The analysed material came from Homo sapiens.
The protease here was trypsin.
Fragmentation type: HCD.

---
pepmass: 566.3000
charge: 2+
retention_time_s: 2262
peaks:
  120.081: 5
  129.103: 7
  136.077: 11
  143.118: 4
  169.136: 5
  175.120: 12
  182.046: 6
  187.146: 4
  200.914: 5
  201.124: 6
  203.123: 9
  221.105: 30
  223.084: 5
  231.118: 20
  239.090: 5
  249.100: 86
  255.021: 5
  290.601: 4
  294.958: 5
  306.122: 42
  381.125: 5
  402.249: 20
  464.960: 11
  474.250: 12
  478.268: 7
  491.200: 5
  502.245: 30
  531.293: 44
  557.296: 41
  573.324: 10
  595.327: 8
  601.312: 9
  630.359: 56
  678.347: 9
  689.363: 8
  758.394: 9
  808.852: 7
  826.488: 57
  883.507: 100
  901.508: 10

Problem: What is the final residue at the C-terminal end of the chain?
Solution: That is arginine (R).

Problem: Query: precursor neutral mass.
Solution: M = (m/z − 1.00728) × 2 = 1130.585 Da.

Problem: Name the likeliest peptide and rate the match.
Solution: [-17.0265]-QHGPVVELNR (prob. 0.90)

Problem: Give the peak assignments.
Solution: y1 175.120, y3 402.249, y4 531.293, y5 630.359, y7 826.488, y8 883.507, b2 249.100, b3 306.122, b5 502.245, b6 601.312, a2 221.105, a5 474.250, parent-H2O++ 557.296

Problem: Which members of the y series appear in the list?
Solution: y1, y3, y4, y5, y7 and y8.